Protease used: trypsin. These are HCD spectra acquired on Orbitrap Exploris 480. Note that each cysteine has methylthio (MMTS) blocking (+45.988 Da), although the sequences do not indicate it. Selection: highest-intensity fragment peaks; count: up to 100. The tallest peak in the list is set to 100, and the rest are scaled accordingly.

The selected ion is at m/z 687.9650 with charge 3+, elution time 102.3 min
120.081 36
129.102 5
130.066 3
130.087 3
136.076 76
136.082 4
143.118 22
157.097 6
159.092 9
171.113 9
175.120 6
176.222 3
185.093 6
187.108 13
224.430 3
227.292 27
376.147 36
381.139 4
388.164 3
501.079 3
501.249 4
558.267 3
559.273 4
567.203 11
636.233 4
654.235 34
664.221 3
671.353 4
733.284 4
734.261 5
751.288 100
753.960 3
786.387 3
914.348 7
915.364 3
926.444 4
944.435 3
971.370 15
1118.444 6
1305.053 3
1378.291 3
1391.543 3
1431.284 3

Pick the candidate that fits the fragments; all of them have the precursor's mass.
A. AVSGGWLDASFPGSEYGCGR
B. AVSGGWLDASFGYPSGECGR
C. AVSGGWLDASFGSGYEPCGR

Option B: AVSGGWLDASFGYPSGECGR. The matched b and y ions number 10 for A, 14 for B and 11 for C.

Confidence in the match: 0.99
Fragment assignments: 175.120 y1, 381.139 y3, 567.203 y5, 654.235 y6, 751.288 y7, 376.147 y7^2, 914.348 y8, 971.370 y9, 1118.444 y10, 1391.543 y13, 171.113 b2, 558.267 b6, 671.353 b7, 786.387 b8, 733.284 y7-18, 734.261 y7-17, 926.444 b10-18, 143.118 a2, 157.097 int PS-28, 185.093 int PS, 187.108 int VS, 388.164 int SGGW, 120.081 imm(F), 136.076 imm(Y), 159.092 imm(W)